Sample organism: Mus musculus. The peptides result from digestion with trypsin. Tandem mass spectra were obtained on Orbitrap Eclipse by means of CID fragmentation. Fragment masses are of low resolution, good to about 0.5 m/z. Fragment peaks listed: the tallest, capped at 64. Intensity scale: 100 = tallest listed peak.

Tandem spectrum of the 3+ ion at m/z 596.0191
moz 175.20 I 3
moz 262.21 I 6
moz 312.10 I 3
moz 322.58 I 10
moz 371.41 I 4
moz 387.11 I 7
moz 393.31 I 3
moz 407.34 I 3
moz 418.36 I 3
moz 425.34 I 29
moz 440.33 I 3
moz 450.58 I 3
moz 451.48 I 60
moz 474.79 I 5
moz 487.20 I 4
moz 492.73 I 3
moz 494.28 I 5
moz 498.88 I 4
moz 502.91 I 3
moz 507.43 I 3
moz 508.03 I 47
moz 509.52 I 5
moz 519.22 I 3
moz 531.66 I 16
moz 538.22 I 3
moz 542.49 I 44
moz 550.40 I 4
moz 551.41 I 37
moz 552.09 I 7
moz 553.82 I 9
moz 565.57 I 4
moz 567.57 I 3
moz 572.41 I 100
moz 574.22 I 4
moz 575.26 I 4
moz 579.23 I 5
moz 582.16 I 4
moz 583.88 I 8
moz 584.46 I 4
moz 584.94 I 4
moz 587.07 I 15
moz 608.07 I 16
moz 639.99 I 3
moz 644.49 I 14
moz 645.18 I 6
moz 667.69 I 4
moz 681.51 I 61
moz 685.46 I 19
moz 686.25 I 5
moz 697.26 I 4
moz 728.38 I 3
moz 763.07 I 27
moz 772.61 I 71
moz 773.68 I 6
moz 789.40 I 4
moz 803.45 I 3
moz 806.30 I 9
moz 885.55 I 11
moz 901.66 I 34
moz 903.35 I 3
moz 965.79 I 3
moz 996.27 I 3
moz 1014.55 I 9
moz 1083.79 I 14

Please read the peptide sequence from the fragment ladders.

From precursor m/z 596.0191 and charge 3+, the neutral mass comes to 1785.035 Da.

y series | from C-terminus | start H2O + H+ (19.018):
y1 175.20: +156.18 = R
y2 262.21: +87.01 = S
y3 425.34: +163.13 = Y
y4 572.41: +147.07 = F
y5 685.46: +113.05 = L/I
y7 885.55: +200.09 = a gap that may be A + E, or L/I + S, or T + V (this step gives no order)
y8 1014.55: +129.00 = E
Gap from the last y ion to MH+: 771.49 = residues not identified by this step

Series: b; read from: N-terminus; start: a proton (1.007):
b1 418.36: +417.35 = L/I with the terminal +304.21
b2 531.66: +113.30 = L/I
b3 644.49: +112.83 = L/I
b4 772.61: +128.12 = Q
b5 901.66: +129.05 = E

Together the steps give (tmtpro)-LLLQE(200.09 Da)LFYSR, with each open stretch written as its mass. L is written for L/I.

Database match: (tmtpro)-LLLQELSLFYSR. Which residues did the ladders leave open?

200.09: LS, 200.116 by calculation
The peptide's calculated mass is 1785.036 Da.

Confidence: 99%
Peak assignments: 175.20 -> y1, 262.21 -> y2, 407.34 -> y3-H2O, 418.36 -> b1, 425.34 -> y3, 451.48 -> b5++, 508.03 -> y8++ or b6++, 531.66 -> b2, 542.49 -> b7-H2O++, 551.41 -> b7++, 572.41 -> y4, 608.07 -> b8++, 644.49 -> b3, 681.51 -> b9++, 685.46 -> y5, 763.07 -> b10++, 772.61 -> b4, 773.68 -> b4 13C, 885.55 -> y7, 901.66 -> b5, 1014.55 -> y8, 1083.79 -> b7-H2O